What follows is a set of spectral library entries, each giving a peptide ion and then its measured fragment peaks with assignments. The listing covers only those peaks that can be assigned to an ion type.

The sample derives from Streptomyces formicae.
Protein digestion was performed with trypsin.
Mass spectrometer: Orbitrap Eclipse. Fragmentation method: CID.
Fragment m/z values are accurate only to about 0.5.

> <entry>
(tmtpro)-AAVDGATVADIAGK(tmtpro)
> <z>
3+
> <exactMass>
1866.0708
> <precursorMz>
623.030
|m/z (Th)|I|annotation|
|-----|-----|-----|
|451.29|20|y1|
|452.25|3|y1 isotope|
|486.34|19|b8-H2O 2+|
|495.19|13|b8 2+|
|508.37|84|y2|
|509.31|11|y2 isotope|
|530.82|14|b9 2+ or y8-H2O 2+|
|561.40|3|y3-H2O|
|579.37|38|y3|
|580.35|7|y3 isotope|
|588.46|18|b10 2+|
|644.86|52|b11 2+|
|680.38|100|b12 2+|
|692.47|2|y4|
|708.84|17|b13 2+|
|807.44|3|y5|
|878.48|2|y6|
|1175.56|3|b10|
//
ID confidence: almost certain

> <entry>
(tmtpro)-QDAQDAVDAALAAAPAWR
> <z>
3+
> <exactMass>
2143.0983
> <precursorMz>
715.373
|m/z (Th)|I|annotation|
|-----|-----|-----|
|529.31|85|y4|
|530.29|37|y4 isotope|
|600.28|39|y5|
|610.29|13|b9 2+|
|645.30|29|b10 2+|
|671.39|27|y6|
|672.40|14|y6 isotope|
|701.80|14|b11 2+|
|737.34|36|b12 2+|
|742.40|14|y7|
|743.39|6|y7 isotope|
|773.36|75|b13 2+|
|808.88|100|b14 2+|
|855.49|5|y8|
|856.46|5|y17 2+|
|926.55|2|y9|
|927.52|1|y9 isotope|
//
ID confidence: almost certain

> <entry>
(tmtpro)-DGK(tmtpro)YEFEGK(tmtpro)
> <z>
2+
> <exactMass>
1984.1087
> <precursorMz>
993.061
|m/z (Th)|I|annotation|
|-----|-----|-----|
|420.19|19|b1|
|451.36|4|y1|
|508.34|20|y2|
|637.48|10|y3|
|783.42|100|y8 2+|
|784.41|23|y4|
|909.55|14|b3|
|913.50|12|y5|
|914.34|3|y5 isotope|
|984.04|14|parent-H2O 2+|
|1058.51|4|y6-H2O|
|1072.62|12|b4|
|1076.50|15|y6|
|1077.59|3|y6 isotope|
|1201.66|28|b5|
|1320.77|2|a6|
|1348.74|13|b6|
|1349.68|3|b6 isotope|
|1459.76|4|b7-H2O|
|1477.73|42|b7|
|1508.76|3|y7|
|1534.72|8|b8|
|1565.87|49|y8|
|1566.86|11|y8 isotope|
//
ID confidence: almost certain

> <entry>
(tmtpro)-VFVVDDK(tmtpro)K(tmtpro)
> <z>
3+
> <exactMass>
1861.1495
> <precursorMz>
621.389
|m/z (Th)|I|annotation|
|-----|-----|-----|
|376.25|7|a1|
|404.31|38|b1|
|442.40|100|y2 2+|
|451.32|31|y1|
|499.91|87|y3 2+|
|551.39|11|b2|
|557.20|14|y4 2+|
|606.88|20|y5 2+|
|650.41|12|b3|
|651.35|4|b3 isotope|
|656.42|8|y6 2+|
|706.40|17|b7 2+|
|729.91|62|y7 2+|
|749.55|6|b4|
|864.55|45|b5|
|865.47|11|b5 isotope|
|883.57|5|y2|
|979.50|40|b6|
|980.48|14|b6 isotope|
|1113.66|4|y4|
//
ID confidence: almost certain